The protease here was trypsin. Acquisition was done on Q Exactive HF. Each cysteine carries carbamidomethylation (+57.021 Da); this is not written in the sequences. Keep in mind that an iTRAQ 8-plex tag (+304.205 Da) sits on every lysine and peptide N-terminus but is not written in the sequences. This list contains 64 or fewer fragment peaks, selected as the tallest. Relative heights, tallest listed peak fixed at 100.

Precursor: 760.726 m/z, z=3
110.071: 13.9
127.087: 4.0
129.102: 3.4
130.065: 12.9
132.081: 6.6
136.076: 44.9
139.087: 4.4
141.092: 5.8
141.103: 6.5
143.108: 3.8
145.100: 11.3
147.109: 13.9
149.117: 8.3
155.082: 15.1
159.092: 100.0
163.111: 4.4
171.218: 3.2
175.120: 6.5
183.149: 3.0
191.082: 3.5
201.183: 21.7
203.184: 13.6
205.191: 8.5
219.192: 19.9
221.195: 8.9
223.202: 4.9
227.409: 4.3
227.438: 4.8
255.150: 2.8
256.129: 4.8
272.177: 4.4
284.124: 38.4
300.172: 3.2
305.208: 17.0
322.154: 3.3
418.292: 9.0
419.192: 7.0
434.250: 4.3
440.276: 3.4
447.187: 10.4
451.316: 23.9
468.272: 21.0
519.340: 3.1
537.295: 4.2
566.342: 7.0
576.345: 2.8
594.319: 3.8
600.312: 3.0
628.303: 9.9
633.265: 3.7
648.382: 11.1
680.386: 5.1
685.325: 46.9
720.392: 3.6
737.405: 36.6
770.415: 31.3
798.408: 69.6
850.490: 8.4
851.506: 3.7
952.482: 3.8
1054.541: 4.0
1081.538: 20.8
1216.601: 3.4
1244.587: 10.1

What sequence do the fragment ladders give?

The precursor, m/z 760.726 with charge state 3+, has neutral mass 2279.156 Da.

y ions in order from the C-terminus, measured from water plus a proton (19.018):
y1 451.316: +432.298 = K(+304.21)
y2 566.342: +115.026 = D
y3 680.386: +114.044 = N
y4 737.405: +57.019 = G
y5 850.490: +113.085 = L/I
Between the last y ion and the whole peptide (MH+): 1429.67 = an unread stretch

The b ladder begins at 1.007 (a proton) and is read from the N-terminus:
b1 468.272: +467.265 = Y with the terminal +304.21
b2 628.303: +160.031 = C(+57.02)
b3 685.325: +57.022 = G
b4 798.408: +113.083 = L/I
b6 952.482: +154.074 = a gap that could be G + P
b8 1244.587: +292.105 = a gap that could be E + Y

The complement of y 850.490 lies 186.09 from b 1244.587: W

What the steps support is YCGL[154.074][292.105]WLGNDK; they leave the rest open. Any L could be I.

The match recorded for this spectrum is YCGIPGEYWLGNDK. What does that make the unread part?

The gap of 154.074 is PG, calculated 154.074.
The gap of 292.105 is EY, calculated 292.106.
The whole peptide comes to 2279.151 Da, against 2279.156 measured.

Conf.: 99%
Fragment matches: PG-CO internal 127.087, Y immonium 136.076, PG internal 155.082, W immonium 159.092, WL-CO internal 272.177, PGE internal 284.124, WL internal 300.172, a1 440.276, PGEY internal 447.187, y1 451.316, b1 468.272, y2 566.342, b2 628.303, PGEYW internal 633.265, y3 680.386, b3 685.325, y4 737.405, a4 770.415, b4 798.408, y5 850.490, b6 952.482, b8 1244.587